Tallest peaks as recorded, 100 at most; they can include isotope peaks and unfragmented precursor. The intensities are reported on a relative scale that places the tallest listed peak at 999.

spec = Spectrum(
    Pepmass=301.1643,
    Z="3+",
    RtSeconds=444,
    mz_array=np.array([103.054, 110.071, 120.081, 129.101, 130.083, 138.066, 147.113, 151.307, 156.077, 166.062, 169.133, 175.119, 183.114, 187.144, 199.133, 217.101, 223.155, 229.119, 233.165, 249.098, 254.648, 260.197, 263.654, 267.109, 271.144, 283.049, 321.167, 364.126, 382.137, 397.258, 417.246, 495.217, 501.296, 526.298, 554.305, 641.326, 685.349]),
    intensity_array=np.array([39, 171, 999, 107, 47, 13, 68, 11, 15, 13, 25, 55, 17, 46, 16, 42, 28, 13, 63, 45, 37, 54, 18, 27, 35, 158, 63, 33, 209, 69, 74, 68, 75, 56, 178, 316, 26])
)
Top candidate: FIDEHLK (prob. 0.99)
Modifications: none; Precursor error: +0.6 ppm; Share of listed intensity explained: 73%; Measured neutral mass: 900.471 Da; Specificity: one end was not made by the enzyme; Order not shown by the fragments: F1-I2
Identified fragments:
- 110.071: imm H
- 120.081: imm F
- 129.101: y1-H2O
- 147.113: y1
- 199.133: y3 2+
- 229.119: int. ID
- 233.165: a2
- 249.098: int. EH-H2O
- 254.648: y4-H2O 2+
- 260.197: y2
- 263.654: y4 2+
- 267.109: int. EH
- 321.167: y5 2+
- 364.126: int. DEH-H2O
- 382.137: int. DEH
- 397.258: y3
- 495.217: int. IDEH
- 526.298: y4
- 641.326: y5

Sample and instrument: The protein sample was treated with trypsin for digestion.